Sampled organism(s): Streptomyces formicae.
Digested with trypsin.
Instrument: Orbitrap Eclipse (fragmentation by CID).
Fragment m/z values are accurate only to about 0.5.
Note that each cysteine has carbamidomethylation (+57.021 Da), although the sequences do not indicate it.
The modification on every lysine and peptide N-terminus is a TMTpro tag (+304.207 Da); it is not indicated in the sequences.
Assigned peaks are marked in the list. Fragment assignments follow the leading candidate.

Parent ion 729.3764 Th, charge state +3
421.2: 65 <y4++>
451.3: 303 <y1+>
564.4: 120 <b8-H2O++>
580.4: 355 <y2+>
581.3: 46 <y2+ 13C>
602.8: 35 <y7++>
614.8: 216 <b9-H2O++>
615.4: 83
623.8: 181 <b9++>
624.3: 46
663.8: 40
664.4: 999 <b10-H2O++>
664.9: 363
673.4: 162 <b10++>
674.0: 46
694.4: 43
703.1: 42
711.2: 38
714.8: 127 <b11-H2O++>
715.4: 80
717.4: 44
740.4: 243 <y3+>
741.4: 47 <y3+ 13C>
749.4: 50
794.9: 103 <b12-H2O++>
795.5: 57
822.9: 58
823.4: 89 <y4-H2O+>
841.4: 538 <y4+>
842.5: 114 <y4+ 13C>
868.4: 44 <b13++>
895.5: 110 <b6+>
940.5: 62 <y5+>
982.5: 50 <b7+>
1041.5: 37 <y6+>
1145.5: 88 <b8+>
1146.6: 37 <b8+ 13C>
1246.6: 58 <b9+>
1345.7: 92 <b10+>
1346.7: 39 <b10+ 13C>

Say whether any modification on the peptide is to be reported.
Nope.

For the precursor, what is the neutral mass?
From (m/z − 1.00728) × 3 we get 2185.107 Da.

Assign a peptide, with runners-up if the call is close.
TTSDSVSYTVTCEK (prob. 99%)

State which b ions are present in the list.
b6, b7, b8, b9, b10 and b13.

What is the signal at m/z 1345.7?
You are looking at b10+ at m/z 1345.7, which corresponds to the first 10 residues (TTSDSVSYTV), charge 1+.

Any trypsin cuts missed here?
The peptide contains none.